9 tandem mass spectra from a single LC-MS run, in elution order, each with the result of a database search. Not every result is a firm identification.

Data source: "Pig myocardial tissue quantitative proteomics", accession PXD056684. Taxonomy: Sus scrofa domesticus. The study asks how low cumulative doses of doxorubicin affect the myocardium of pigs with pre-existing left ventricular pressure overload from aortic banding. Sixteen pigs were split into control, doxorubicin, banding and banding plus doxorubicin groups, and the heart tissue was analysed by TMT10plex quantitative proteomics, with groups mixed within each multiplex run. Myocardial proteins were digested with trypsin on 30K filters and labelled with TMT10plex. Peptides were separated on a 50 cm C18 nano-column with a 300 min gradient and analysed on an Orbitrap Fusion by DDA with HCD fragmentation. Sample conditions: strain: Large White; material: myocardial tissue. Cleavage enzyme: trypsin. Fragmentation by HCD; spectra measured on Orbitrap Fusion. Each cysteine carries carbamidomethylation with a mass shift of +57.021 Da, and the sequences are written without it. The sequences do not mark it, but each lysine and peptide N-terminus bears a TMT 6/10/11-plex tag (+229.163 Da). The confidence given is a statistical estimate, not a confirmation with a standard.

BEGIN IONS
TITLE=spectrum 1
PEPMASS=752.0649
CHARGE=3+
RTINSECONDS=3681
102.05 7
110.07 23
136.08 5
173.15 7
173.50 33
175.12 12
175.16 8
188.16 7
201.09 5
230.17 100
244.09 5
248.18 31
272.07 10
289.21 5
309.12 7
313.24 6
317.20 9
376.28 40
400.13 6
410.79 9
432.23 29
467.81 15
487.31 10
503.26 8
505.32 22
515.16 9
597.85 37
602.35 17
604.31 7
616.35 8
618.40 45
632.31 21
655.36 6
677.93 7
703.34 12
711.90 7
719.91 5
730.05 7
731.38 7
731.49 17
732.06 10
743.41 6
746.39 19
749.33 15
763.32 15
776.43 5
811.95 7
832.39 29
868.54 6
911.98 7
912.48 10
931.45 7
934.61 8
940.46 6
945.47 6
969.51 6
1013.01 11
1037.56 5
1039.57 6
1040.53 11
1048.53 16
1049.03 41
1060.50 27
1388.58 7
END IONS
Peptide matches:
- SDAEAEIDMENSKK - 99%
Elemental formula: C86[13C]12H163N20[15N]3O34S
Monoisotopic mass: 2253.1767 Da
Bonds covered: 11 of 13
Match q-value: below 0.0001
Observed mass: 2253.173 Da
Identified fragments: {"230.17": "cleaved tag", "376.28": "y1", "597.85": "y6++", "432.23": "b2", "832.39": "b6", "1060.50": "b8", "632.31": "b4", "746.39": "parent-NH3+++", "467.81": "y4++", "703.34": "b5", "912.48": "y12++ iso1", "317.20": "b1", "410.79": "y3++", "934.61": "y4", "503.26": "b3", "604.31": "a4", "931.45": "b13-NH3++", "102.05": "imm(E)", "711.90": "y8++", "811.95": "y10++", "911.98": "y12++", "655.36": "y7++", "945.47": "b7", "969.51": "y13++", "776.43": "y9++", "289.21": "a1"}

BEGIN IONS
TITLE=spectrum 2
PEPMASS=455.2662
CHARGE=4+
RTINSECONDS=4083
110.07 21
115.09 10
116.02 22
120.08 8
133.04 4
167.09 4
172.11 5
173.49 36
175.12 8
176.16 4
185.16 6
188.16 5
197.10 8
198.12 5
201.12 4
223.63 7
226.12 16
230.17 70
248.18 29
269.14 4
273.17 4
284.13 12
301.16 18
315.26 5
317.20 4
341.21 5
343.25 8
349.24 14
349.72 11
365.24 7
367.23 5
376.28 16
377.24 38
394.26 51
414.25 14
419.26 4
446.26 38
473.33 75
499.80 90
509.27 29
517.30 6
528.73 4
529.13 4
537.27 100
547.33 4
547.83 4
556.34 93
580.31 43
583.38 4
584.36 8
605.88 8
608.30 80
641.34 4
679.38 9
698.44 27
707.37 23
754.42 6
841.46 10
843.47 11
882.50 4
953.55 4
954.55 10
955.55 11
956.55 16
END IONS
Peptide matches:
- FCAVISGRPQPK - 99%
Elemental formula: C76[13C]8H138N20[15N]2O20S
Monoisotopic mass: 1817.0388 Da
Bonds covered: 8 of 11
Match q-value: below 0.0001
Observed mass: 1817.036 Da
Identified fragments: {"537.27": "b2", "556.34": "y8++", "499.80": "y7++", "608.30": "b3", "473.33": "y2", "230.17": "cleaved tag", "580.31": "a3", "377.24": "b1", "509.27": "a2", "698.44": "y4", "707.37": "b4", "301.16": "int SGR", "226.12": "int PQ", "376.28": "y1", "414.25": "int ISGR", "349.24": "a1", "349.72": "y4++", "679.38": "a4", "120.08": "imm(F)", "605.88": "y9++", "584.36": "y3-NH3", "341.21": "y4-NH3++", "198.12": "int PQ-CO", "201.12": "int IS", "547.83": "y8-NH3++", "133.04": "imm(C(cam))", "419.26": "y5-NH3++", "583.38": "y3-H2O", "547.33": "y8-H2O++"}

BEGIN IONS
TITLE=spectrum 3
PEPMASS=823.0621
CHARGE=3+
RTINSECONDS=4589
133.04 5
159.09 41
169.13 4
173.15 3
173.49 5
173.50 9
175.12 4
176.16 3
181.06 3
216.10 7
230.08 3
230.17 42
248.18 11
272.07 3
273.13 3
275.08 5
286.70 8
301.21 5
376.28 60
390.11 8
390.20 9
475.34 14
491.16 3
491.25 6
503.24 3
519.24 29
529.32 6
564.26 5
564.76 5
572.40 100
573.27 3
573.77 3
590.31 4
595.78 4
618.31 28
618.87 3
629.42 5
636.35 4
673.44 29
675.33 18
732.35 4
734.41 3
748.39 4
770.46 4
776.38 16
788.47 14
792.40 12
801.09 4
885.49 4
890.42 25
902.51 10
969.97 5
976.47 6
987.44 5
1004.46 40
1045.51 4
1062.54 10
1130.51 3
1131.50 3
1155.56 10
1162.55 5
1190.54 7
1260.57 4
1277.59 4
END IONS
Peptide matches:
- CEVGTNNWSQCNDTPVK - 99%
Elemental formula: C97[13C]8H165N27[15N]2O35S2
Monoisotopic mass: 2466.1673 Da
Bonds covered: 16 of 16
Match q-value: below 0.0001
Observed mass: 2466.164 Da
Identified fragments: {"572.40": "y3", "376.28": "y1", "230.17": "cleaved tag", "159.09": "imm(W)", "1004.46": "b7", "519.24": "b2", "673.44": "y4", "618.31": "b3", "890.42": "b6", "675.33": "b4", "776.38": "b5", "788.47": "y5", "475.34": "y2", "902.51": "y6", "1062.54": "y7", "390.20": "b1", "286.70": "y3++", "390.11": "int CND", "1190.54": "b8", "216.10": "int TN", "976.47": "a7", "491.25": "a2", "987.44": "b7-NH3", "1162.55": "a8", "275.08": "int CN", "133.04": "imm(C(cam))", "1045.51": "y7-NH3", "885.49": "y6-NH3", "770.46": "y5-H2O", "590.31": "a3", "1277.59": "b9", "732.35": "y10++", "748.39": "a5", "491.16": "int CNDT", "230.08": "int ND"}

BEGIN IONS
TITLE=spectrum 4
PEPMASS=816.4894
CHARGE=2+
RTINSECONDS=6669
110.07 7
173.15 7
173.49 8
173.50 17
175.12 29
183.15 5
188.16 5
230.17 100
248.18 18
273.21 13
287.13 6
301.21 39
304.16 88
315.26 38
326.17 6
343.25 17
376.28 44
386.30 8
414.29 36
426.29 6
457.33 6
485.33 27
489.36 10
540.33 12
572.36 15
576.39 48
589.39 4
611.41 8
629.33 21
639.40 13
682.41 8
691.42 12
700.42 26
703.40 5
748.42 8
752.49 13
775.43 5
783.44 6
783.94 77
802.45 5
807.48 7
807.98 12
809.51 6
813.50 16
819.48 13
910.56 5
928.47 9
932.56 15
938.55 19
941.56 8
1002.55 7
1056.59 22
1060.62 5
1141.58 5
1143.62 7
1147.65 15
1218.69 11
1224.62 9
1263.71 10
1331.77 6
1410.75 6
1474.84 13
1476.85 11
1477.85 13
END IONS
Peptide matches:
- ALASQLQDSLK - 99%
Elemental formula: C66[13C]8H128N16[15N]2O22
Monoisotopic mass: 1630.9660 Da
Bonds covered: 10 of 10
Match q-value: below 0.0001
Observed mass: 1630.964 Da
Identified fragments: {"230.17": "cleaved tag", "576.39": "y3", "376.28": "y1", "301.21": "b1", "414.29": "b2", "485.33": "b3", "700.42": "b5", "1056.59": "b8", "813.50": "b6", "932.56": "y6", "572.36": "b4", "1147.65": "y8", "273.21": "a1", "819.48": "y5", "691.42": "y4", "807.98": "parent-NH3++", "1218.69": "y9", "489.36": "y2", "941.56": "b7", "386.30": "a2", "682.41": "b5-H2O", "1143.62": "b9", "807.48": "parent-H2O++", "1331.77": "y10", "287.13": "int ASQ", "457.33": "a3", "1060.62": "y7", "802.45": "y5-NH3"}
Probably mixed in: IM[Oxidation]NVIGEPIDER, charge 2, m/z 815.94; its peaks: y1 175.12, y2 304.16, y5 629.33, b4 703.40, y8 928.47, b7 1002.55, y10 1141.58

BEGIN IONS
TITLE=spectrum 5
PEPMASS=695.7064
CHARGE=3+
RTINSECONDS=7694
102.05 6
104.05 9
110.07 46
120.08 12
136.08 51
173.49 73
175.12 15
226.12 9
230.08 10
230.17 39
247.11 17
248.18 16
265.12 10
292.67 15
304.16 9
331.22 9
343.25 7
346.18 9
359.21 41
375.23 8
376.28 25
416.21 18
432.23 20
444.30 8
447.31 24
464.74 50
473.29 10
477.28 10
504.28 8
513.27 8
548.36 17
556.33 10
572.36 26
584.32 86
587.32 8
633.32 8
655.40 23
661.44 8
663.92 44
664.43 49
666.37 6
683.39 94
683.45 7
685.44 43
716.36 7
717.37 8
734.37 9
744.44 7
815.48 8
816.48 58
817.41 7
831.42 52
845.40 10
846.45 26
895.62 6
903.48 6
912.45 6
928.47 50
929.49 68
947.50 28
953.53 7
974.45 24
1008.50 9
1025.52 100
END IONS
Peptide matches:
- EPQVYTLPPPTEELSR - 99%
Elemental formula: C91[13C]4H150N21[15N]O30
Monoisotopic mass: 2084.0993 Da
Bonds covered: 13 of 15
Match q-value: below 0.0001
Observed mass: 2084.097 Da
Identified fragments: {"1025.52": "y9", "683.39": "b4", "584.32": "b3", "929.49": "b6-H2O", "831.42": "y7", "136.08": "imm(Y)", "464.74": "y8++", "928.47": "y8", "359.21": "b1", "230.17": "cleaved tag", "947.50": "b6", "846.45": "b5", "655.40": "a4", "416.21": "y7++", "247.11": "int YT-H2O", "175.12": "y1", "556.33": "a3", "265.12": "int YT", "734.37": "y6", "1008.50": "y9-NH3", "226.12": "int PQ", "331.22": "a1", "513.27": "y9++", "504.28": "y4", "633.32": "y5", "375.23": "y3", "716.36": "y6-H2O", "666.37": "b4-NH3", "102.05": "imm(E)"}

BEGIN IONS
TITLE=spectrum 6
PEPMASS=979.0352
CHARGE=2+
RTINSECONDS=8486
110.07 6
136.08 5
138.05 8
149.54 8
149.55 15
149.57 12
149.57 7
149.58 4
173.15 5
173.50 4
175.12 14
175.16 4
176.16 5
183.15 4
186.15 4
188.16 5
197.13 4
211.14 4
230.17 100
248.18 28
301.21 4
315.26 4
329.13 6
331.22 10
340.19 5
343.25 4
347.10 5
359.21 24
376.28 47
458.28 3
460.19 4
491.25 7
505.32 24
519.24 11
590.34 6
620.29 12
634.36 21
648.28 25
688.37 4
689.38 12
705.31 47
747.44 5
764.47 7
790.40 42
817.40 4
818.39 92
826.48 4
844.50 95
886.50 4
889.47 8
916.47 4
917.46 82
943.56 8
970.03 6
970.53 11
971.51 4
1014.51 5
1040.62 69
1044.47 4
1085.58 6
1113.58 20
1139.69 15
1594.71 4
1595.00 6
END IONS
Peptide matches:
- ECEGIVPVPLEEK - 99%
Elemental formula: C81[13C]8H147N17[15N]2O27S
Monoisotopic mass: 1956.0644 Da
Bonds covered: 12 of 12
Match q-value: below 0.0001
Observed mass: 1956.056 Da
Identified fragments: {"230.17": "cleaved tag", "844.50": "y5", "818.39": "b5", "917.46": "b6", "1040.62": "y7", "376.28": "y1", "705.31": "b4", "790.40": "a5", "648.28": "b3", "359.21": "b1", "505.32": "y2", "634.36": "y3", "1113.58": "b8", "1139.69": "y8", "620.29": "a3", "519.24": "b2", "970.53": "parent-NH3++", "331.22": "a1", "943.56": "y6", "889.47": "a6", "491.25": "a2", "1085.58": "a8", "970.03": "parent-H2O++", "340.19": "int PLE", "347.10": "int CEG", "747.44": "y4", "1014.51": "b7", "211.14": "int PL", "826.48": "y5-H2O", "197.13": "int VP", "183.15": "int PL-CO", "460.19": "int CEGI"}

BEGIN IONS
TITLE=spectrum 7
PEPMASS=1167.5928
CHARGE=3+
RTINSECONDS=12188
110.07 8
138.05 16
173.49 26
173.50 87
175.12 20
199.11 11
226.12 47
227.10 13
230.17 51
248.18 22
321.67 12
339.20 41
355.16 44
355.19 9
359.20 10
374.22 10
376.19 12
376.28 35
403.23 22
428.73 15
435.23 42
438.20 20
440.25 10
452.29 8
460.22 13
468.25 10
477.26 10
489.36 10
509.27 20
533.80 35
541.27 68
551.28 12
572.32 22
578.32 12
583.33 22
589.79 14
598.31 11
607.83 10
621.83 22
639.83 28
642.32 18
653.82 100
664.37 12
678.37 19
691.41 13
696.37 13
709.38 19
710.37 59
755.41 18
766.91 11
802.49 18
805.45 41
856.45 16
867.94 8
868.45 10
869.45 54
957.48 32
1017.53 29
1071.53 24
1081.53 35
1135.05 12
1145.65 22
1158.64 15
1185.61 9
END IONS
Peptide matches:
- M[Oxidation]QHLNPDPQLIPEQITTDINPECLVSPR - 90%
Elemental formula: C148[13C]4H247N40[15N]O49S2
Monoisotopic mass: 3499.7642 Da
Bonds covered: 12 of 27
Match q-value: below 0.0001
Observed mass: 3499.757 Da
Identified fragments: {"653.82": "b9++", "541.27": "b7++", "710.37": "b10++", "869.45": "b5", "230.17": "cleaved tag", "355.16": "int PEQ", "435.23": "b5++", "339.20": "int PQL", "805.45": "b5-CH4SO", "1081.53": "b7", "957.48": "y8", "1017.53": "b7-CH4SO", "1071.53": "y9", "438.20": "int PDPQ", "175.12": "y1", "642.32": "b3", "755.41": "b4", "589.79": "b8++", "460.22": "int CLVS", "691.41": "b4-CH4SO", "551.28": "int PDPQL", "321.67": "b3++", "578.32": "b3-CH4SO", "664.37": "int PDPQLI", "766.91": "b11++", "359.20": "y3", "468.25": "int IPEQ", "452.29": "int PQLI", "110.07": "imm(H)"}

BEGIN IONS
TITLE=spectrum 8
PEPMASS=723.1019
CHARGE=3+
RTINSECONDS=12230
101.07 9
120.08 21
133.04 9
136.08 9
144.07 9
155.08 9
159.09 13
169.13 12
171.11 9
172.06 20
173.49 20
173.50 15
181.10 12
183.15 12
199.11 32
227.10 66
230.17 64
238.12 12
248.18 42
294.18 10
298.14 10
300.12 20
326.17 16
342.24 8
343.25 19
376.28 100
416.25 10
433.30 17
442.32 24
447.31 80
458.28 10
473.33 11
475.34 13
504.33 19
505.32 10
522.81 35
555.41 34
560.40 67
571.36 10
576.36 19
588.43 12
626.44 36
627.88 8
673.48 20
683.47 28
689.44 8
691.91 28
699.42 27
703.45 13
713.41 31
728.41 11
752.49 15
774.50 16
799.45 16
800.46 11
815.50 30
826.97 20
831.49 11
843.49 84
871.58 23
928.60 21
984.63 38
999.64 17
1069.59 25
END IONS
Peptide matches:
- IVLAGCPEVAGPTLLAK - 99%
Elemental formula: C93[13C]8H173N21[15N]2O26S
Monoisotopic mass: 2166.2852 Da
Bonds covered: 14 of 16
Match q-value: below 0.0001
Observed mass: 2166.284 Da
Identified fragments: {"376.28": "y1", "843.49": "b6", "447.31": "y2", "560.40": "y3", "230.17": "cleaved tag", "626.44": "b4", "555.41": "b3", "815.50": "a6", "683.47": "b5", "1069.59": "b8", "442.32": "b2", "871.58": "y6", "928.60": "y7", "673.48": "y4", "343.25": "b1", "999.64": "y8", "326.17": "int PEV", "133.04": "imm(C(cam))"}

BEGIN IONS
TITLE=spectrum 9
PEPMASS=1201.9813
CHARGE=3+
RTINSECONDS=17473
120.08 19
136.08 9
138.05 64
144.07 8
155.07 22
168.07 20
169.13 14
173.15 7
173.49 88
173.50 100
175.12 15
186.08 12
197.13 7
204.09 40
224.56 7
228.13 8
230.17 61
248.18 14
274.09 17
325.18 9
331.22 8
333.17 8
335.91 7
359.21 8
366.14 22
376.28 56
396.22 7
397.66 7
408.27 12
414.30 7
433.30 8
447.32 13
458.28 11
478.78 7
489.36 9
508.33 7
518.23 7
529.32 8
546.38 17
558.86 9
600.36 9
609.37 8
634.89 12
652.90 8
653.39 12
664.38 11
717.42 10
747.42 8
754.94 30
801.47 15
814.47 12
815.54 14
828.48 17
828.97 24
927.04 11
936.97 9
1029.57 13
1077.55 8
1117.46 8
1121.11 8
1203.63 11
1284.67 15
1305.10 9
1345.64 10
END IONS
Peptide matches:
- KLDSLTTSFGFPVGAATLM[Oxidation]DEVGMDVAK - 55%
- KLDSLTTSFGFPVGAATLMDEVGM[Oxidation]DVAK - 35%
Observed mass: 3602.922 Da
Identified fragments, assuming the first: {"230.17": "cleaved tag", "376.28": "y1", "754.94": "b10++", "828.97": "b11++ iso1", "120.08": "imm(F)", "546.38": "y3", "828.48": "b11++", "815.54": "b3", "447.32": "y2", "408.27": "b3++", "717.42": "b9-H2O++", "558.86": "b6++", "325.18": "int PVGA", "609.37": "b7++", "228.13": "int VGA", "652.90": "b8++", "508.33": "b5++", "396.22": "int PVGAA"}